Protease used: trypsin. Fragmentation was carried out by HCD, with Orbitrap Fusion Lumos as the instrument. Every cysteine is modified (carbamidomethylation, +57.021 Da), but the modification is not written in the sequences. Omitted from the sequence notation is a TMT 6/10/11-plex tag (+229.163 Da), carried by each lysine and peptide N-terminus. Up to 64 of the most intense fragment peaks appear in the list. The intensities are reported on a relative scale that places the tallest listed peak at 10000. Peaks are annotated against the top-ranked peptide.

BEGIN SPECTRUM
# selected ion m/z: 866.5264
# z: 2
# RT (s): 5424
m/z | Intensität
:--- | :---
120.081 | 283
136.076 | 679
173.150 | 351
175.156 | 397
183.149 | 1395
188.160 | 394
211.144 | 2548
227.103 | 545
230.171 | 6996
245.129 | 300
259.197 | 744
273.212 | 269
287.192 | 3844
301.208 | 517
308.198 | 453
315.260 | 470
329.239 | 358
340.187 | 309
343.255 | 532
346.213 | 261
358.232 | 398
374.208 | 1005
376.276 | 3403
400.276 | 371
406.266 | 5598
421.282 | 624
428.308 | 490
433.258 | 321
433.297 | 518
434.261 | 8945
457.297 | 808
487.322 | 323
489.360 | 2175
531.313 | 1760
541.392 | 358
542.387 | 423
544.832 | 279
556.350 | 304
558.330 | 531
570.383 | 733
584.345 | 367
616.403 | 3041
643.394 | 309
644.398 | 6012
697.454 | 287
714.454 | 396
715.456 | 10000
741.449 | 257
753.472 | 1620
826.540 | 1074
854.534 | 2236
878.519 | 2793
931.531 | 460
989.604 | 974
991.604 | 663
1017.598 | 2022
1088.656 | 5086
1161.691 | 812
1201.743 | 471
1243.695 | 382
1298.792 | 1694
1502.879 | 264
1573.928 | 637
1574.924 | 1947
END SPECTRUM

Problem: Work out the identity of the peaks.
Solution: {"376.276": "y1 +K", "489.360": "y2 +L", "715.456": "y4 +PE", "878.519": "y5 +Y", "991.604": "y6 +L", "1088.656": "y7 +P", "544.832": "y7^2", "1201.743": "y8 +L", "1298.792": "y9 +P", "287.192": "b1 +G", "434.261": "b2 +F", "531.313": "b3 +P", "644.398": "b4 +L", "741.449": "b5 +P", "854.534": "b6 +L", "1017.598": "b7 +Y", "1243.695": "b9 +PE", "697.454": "y4-18", "259.197": "a1", "406.266": "a2", "616.403": "a4", "826.540": "a6", "989.604": "a7", "183.149": "int(PL-28)", "211.144": "int(PL)", "227.103": "int(PE)", "245.129": "int(FP)", "308.198": "int(PLP)", "340.187": "int(PEL)", "374.208": "int(PLY)", "421.282": "int(PLPL)", "584.345": "int(PLPLY)", "120.081": "Imm-F", "136.076": "Imm-Y", "230.171": "cleaved tag"}

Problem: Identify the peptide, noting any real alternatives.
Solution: GFPLPLYPELK
Reliability: 0.99

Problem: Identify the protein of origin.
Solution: SqdX (sqdX, Q9R6U1), residues 57 to 67.